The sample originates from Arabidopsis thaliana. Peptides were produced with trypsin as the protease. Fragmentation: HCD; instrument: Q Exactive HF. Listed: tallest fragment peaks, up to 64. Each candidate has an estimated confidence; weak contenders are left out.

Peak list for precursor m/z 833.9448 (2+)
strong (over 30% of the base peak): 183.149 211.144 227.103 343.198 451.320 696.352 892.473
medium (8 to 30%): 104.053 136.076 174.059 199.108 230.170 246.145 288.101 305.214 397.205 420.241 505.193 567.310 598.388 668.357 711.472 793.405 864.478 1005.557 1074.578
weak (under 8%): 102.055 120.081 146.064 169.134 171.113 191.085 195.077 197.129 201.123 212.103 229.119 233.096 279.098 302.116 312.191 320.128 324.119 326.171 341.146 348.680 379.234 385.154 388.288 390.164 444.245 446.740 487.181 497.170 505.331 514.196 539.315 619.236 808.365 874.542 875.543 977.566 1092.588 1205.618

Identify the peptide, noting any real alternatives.
[+304.2071]-DFEPVLSMTPLN
Estimated probability: 0.90

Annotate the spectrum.
102.055 [imm(E)] | 104.053 [imm(M)] | 120.081 [imm(F)] | 169.134 [int(PV-CO)] | 171.113 [int(TP-CO)] | 183.149 [int(PL-CO)] | 197.129 [int(PV)] | 199.108 [int(TP)] | 201.123 [int(LS)] | 211.144 [int(PL)] | 227.103 [int(EP)] | 229.119 [y2-NH3] | 233.096 [int(MT)] | 246.145 [y2] | 302.116 [int(SMT-H2O)] | 305.214 [whole tag] | 312.191 [int(TPL)] | 320.128 [int(SMT)] | 326.171 [y3-NH3] | 343.198 [y3] | 420.241 [b1] | 444.245 [y4] | 539.315 [a2] | 567.310 [b2] | 668.357 [a3] | 696.352 [b3] | 793.405 [b4] | 864.478 [a5] | 892.473 [b5] | 977.566 [a6] | 1005.557 [b6] | 1074.578 [b7-H2O] | 1092.588 [b7] | 1205.618 [b8-H2O]

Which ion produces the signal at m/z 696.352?
m/z 696.352 represents b3, namely the first 3 residues (DFE), charge 1+.

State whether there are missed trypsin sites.
Missed cleavages: none.

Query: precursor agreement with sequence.
Since the calculated m/z is 833.9377, the error works out to +8.5 ppm.